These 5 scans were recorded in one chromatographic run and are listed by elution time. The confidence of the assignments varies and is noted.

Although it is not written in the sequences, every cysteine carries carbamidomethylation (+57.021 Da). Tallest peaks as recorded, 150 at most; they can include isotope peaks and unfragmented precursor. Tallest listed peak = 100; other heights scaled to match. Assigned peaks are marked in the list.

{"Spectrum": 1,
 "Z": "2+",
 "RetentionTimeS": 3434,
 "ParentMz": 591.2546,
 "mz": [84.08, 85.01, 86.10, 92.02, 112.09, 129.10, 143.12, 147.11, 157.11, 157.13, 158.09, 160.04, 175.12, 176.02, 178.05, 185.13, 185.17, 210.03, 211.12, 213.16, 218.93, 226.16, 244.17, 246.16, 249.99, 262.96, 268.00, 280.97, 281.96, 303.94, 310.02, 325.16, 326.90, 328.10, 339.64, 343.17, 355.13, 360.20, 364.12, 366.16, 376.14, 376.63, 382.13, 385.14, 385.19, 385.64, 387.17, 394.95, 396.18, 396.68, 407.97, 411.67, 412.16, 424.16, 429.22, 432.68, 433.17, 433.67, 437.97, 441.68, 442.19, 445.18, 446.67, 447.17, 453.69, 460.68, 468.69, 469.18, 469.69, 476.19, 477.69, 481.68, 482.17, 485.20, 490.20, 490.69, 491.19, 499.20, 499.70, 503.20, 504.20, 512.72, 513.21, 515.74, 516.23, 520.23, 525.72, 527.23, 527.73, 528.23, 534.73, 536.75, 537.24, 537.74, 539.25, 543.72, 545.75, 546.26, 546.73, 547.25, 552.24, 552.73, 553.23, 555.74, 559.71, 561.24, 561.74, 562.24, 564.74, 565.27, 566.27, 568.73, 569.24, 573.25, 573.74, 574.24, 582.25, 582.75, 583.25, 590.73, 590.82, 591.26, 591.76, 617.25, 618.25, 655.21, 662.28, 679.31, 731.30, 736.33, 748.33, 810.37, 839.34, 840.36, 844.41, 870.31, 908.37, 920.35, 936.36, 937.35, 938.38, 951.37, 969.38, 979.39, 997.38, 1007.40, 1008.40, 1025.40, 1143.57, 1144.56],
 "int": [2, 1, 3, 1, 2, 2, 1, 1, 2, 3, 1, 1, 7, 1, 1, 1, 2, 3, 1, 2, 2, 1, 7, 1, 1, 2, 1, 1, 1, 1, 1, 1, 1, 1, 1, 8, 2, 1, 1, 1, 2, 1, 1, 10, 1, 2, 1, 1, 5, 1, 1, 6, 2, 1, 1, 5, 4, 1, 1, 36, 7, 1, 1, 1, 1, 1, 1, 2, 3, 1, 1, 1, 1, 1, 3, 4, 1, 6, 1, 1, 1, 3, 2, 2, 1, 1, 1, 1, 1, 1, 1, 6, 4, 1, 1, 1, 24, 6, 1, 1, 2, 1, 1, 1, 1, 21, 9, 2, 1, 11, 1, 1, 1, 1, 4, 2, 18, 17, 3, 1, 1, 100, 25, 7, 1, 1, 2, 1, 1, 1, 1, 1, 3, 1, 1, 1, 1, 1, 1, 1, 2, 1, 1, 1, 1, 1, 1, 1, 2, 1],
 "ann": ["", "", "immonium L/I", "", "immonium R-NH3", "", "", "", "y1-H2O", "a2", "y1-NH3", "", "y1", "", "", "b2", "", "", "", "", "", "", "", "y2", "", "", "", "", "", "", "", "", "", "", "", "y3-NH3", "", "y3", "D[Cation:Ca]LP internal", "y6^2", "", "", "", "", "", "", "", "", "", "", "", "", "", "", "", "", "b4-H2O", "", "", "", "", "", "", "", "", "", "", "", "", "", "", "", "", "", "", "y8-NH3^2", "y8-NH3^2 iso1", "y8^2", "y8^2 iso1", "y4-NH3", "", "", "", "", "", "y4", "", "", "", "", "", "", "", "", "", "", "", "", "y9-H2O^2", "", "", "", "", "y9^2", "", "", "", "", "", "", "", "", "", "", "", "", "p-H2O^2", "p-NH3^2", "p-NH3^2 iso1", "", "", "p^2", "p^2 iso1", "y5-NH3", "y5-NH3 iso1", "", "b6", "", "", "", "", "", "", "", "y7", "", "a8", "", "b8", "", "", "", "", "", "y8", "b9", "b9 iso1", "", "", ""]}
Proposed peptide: ALDLPNCNAR and a calcium ion in place of two protons (+37.947 Da), position not fixed by the fragments
Assignment confidence: strong, 90%
Close rivals: -

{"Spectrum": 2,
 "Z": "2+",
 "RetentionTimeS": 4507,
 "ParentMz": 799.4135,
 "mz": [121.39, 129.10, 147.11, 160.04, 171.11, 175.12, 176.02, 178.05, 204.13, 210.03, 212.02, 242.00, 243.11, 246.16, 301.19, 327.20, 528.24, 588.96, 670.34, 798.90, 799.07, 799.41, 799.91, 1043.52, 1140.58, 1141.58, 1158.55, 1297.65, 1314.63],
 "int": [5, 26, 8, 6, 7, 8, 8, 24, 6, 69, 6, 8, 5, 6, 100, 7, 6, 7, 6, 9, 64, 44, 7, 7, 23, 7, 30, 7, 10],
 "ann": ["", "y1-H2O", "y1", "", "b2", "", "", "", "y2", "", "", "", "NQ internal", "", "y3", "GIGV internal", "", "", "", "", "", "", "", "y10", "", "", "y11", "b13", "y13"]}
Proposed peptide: LGIGVDSNQN[Deamidated]GLQPGK
Assignment confidence: moderate, 70%
Close rivals: LGIGVDSN[Deamidated]QNGLQPGK (very weak, 15%); other (very weak, 15%)
Localization is not certain.

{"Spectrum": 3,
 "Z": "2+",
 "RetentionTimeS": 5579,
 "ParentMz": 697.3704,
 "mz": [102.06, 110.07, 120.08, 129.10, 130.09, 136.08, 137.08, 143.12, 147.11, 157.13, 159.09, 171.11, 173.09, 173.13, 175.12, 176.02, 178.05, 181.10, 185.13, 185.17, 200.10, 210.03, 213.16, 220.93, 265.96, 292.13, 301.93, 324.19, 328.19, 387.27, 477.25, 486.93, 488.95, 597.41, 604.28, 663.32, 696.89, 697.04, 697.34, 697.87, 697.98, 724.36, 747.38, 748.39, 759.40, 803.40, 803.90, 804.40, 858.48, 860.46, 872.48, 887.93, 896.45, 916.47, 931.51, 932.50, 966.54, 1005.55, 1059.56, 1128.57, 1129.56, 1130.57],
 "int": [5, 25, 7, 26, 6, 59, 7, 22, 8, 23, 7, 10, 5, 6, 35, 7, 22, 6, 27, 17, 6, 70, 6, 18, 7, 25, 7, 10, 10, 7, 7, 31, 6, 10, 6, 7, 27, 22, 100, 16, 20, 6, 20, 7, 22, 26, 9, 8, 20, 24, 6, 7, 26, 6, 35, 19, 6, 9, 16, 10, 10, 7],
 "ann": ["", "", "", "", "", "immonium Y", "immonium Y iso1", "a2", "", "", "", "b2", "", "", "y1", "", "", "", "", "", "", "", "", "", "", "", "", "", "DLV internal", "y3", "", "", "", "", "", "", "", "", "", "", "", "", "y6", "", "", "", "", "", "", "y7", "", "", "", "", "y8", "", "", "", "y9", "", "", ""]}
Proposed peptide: AVYQAINMDLVR isolated at M+1
Assignment confidence: very strong, 99%
Close rivals: -

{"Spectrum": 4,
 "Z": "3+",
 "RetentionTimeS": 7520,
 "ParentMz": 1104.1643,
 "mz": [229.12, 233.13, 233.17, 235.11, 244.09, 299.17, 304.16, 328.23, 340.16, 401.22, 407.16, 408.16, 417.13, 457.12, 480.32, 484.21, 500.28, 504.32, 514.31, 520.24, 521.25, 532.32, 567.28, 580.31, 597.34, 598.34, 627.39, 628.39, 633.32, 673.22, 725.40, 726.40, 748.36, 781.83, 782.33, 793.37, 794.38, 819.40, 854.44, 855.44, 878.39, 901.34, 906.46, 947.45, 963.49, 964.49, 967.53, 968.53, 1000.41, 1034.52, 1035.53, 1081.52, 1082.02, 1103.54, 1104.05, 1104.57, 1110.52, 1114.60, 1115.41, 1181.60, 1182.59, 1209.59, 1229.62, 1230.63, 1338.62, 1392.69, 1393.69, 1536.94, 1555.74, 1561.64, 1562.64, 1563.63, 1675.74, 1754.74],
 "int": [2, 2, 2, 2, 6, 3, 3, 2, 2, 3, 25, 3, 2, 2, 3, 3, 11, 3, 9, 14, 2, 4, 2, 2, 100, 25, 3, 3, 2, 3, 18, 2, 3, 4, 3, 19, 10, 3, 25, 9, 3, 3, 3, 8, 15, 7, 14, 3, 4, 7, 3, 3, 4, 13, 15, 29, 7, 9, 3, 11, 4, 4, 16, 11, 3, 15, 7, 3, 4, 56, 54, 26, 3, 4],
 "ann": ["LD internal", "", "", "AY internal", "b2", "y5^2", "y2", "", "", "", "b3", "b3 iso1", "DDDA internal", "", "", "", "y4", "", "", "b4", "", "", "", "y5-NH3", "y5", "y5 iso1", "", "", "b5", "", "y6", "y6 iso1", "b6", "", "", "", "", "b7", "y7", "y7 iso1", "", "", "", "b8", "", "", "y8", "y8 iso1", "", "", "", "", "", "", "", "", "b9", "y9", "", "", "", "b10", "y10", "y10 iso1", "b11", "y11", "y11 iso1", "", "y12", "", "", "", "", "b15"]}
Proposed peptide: NEYILDAQYVEDDDAYYDFLEQPPVER isolated at M+1
Assignment confidence: very strong, 99%
Close rivals: -

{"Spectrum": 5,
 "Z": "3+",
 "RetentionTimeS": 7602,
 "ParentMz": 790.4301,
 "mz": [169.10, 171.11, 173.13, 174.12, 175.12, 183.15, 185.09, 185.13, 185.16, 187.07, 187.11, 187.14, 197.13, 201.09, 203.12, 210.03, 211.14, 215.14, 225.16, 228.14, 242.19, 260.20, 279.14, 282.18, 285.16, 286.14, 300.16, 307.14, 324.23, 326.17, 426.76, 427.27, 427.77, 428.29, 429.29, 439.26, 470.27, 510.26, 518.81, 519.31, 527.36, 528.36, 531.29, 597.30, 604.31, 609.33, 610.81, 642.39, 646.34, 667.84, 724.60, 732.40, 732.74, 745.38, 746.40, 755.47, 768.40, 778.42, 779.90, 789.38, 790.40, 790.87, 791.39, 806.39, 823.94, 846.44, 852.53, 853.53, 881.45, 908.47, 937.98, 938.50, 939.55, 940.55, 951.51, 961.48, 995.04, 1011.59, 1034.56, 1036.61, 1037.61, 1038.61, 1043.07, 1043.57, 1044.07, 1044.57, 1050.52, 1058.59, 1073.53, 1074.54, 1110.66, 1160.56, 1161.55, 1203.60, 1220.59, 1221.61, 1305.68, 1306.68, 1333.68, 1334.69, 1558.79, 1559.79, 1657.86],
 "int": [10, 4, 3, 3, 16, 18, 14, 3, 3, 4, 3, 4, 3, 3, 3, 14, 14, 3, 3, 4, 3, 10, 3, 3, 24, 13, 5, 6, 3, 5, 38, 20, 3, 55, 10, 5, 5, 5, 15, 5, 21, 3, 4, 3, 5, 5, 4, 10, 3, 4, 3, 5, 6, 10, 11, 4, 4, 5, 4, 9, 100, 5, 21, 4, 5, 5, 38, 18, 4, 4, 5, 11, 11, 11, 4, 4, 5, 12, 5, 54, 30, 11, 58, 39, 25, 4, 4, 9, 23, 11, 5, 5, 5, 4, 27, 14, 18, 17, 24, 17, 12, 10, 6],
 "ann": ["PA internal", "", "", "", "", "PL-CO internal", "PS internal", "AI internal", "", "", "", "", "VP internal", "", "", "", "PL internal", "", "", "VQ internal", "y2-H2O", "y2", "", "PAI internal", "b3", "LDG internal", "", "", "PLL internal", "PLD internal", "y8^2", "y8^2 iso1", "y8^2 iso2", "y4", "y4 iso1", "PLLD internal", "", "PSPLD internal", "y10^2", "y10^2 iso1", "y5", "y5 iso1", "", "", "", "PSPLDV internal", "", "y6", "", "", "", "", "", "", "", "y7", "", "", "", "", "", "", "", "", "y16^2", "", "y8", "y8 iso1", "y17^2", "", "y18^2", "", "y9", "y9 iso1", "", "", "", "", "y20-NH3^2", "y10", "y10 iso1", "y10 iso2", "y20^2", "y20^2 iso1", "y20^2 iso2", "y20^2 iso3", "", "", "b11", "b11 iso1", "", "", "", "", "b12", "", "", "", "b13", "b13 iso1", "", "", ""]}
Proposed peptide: GVQPLLDGVGDFLPSPLDVPAIK plus a sodium ion in place of a proton (+21.982 Da), site not determined
Assignment confidence: strong, 90%
Close rivals: -

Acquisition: Protease for the digest: trypsin. Acquisition instrument: Q Exactive.